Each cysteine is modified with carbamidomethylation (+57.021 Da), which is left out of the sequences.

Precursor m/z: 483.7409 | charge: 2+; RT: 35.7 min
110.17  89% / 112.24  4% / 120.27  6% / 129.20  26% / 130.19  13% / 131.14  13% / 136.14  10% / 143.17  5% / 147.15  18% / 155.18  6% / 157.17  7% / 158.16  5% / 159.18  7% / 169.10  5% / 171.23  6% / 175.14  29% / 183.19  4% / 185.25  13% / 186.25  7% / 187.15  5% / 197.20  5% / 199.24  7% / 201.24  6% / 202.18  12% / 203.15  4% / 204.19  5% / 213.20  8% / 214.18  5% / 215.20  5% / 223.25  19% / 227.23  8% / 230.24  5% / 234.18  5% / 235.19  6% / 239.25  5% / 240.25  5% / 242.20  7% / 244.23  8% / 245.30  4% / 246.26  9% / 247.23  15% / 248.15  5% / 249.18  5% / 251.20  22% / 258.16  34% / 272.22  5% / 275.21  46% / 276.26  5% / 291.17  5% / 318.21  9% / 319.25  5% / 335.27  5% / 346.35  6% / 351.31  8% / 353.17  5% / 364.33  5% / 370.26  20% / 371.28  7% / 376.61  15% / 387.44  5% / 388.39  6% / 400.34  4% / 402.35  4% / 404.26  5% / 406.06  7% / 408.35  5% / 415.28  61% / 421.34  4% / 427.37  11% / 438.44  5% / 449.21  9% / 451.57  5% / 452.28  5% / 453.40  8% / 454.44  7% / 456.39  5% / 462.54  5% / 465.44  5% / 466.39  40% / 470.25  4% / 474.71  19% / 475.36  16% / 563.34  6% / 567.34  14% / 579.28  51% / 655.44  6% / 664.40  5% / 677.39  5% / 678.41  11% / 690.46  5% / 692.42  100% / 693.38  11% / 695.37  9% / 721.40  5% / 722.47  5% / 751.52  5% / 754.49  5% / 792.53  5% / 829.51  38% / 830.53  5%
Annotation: 692.42 = y5, 415.28 = y6²⁺, 579.28 = y4, 275.21 = b2, 466.39 = y3, 829.51 = y6, 175.14 = y1, 251.20 = b4²⁺, 370.26 = b3-H2O, 474.71 = parent-H2O²⁺, 247.23 = a2, 693.38 = y5 iso1, 318.21 = y2-NH3, 449.21 = y3-NH3, 371.28 = b3-H2O iso1, 157.17 = y1-H2O, 830.53 = y6 iso1, 335.27 = y2
Call: HHLLMCR
Estimated probability: 99%
Molecular formula: C40H67N15O9S2; Bonds covered: 6 of 6; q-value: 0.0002; Residues whose order the peaks leave open: none

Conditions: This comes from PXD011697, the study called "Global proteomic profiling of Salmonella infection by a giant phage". Sample: Salmonella phage SPN3US. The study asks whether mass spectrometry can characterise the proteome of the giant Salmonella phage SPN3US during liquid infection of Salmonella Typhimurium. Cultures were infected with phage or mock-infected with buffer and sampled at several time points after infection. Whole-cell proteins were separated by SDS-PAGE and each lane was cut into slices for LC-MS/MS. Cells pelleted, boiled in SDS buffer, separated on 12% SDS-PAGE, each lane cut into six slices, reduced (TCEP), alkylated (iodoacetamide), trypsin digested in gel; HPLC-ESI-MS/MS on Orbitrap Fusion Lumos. Sample conditions: material: cells; medium: M9CA medium with glucose. Digested with trypsin. The instrument was Orbitrap Fusion Lumos. MS2 resolution: low (0.5 m/z tolerance).